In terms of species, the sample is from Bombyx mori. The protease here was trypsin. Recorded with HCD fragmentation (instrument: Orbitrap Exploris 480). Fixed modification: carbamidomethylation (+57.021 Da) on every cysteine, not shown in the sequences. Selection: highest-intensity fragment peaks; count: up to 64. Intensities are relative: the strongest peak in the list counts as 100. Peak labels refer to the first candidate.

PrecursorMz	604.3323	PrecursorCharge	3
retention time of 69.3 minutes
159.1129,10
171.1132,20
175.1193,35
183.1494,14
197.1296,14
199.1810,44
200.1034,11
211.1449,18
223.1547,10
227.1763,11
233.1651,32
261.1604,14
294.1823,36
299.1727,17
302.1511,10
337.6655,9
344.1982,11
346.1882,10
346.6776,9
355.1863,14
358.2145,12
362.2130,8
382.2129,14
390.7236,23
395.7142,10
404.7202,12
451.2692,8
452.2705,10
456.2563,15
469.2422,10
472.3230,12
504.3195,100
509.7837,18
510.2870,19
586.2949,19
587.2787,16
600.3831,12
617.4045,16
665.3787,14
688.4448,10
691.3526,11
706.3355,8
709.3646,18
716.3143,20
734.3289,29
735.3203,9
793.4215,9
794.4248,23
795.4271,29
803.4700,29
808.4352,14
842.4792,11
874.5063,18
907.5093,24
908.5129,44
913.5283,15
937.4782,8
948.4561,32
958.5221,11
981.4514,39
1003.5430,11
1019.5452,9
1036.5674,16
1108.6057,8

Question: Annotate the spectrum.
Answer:
  294.1823 y2
  504.3195 y4
  617.4045 y5
  688.4448 y6
  803.4700 y7
  874.5063 y8
  1003.5430 y9
  709.3646 b6
  355.1863 b6^2+
  808.4352 b7
  404.7202 b7^2+
  937.4782 b8
  469.2422 b8^2+
  600.3831 y5-NH3
  211.1449 b2-NH3
  691.3526 b6-H2O
  395.7142 b7-H2O^2+
  358.2145 internal PLF

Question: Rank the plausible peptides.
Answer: KVHEQSVEAN[Deamidated]AIPLFK 0.99

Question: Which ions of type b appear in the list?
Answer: b6, b7 and b8.